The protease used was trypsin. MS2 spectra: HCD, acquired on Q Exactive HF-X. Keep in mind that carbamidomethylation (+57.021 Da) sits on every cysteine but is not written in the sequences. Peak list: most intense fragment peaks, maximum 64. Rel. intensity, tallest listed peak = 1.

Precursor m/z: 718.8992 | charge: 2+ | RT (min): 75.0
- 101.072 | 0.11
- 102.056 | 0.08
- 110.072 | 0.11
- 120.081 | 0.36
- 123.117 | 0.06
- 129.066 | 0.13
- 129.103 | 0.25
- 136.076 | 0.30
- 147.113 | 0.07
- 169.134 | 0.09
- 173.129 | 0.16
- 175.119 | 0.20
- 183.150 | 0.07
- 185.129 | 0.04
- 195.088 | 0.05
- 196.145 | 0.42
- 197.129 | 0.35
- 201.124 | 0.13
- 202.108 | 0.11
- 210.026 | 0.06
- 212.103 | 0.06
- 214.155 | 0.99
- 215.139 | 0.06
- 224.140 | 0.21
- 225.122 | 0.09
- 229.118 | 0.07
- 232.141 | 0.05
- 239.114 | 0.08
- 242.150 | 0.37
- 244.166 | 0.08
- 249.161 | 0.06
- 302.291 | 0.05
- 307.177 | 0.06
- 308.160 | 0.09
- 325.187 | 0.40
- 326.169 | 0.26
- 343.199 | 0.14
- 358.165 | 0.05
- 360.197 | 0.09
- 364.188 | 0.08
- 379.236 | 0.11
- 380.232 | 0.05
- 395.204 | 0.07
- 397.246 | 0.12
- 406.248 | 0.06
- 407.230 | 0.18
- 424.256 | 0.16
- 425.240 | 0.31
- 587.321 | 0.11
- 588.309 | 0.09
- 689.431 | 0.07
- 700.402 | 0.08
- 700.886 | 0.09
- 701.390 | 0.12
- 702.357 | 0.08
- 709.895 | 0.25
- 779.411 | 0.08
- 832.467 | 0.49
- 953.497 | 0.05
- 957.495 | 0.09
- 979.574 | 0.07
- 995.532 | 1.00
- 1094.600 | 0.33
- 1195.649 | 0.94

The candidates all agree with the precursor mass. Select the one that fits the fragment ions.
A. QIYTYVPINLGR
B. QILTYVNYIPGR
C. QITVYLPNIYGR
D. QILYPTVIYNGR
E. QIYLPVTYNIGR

C, that is, QITVYLPNIYGR. Counting the matched b and y ions gives 4 for A, 7 for B, 10 for C, 4 for D and 4 for E.

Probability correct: 99%
Explained peaks: 101.072 -> a(1), 136.076 -> Imm-Y, 173.129 -> int TV-CO, 175.119 -> y(1), 197.129 -> int IT-H2O, 201.124 -> int TV, 212.103 -> int PN, 214.155 -> a(2), 215.139 -> int IT, 224.140 -> b(2)-H2O, 225.122 -> b(2)-NH3, 232.141 -> y(2), 242.150 -> b(2), 325.187 -> b(3)-H2O, 326.169 -> b(3)-NH3, 343.199 -> b(3), 360.197 -> y(6) 2+, 364.188 -> int TVY, 395.204 -> y(3), 424.256 -> b(4)-H2O, 425.240 -> b(4)-NH3, 587.321 -> b(5)-H2O, 588.309 -> b(5)-NH3, 700.402 -> b(6)-H2O, 701.390 -> b(6)-NH3, 702.357 -> y(6)-NH3, 709.895 -> p-H2O 2+, 832.467 -> y(7), 995.532 -> y(8), 1094.600 -> y(9), 1195.649 -> y(10)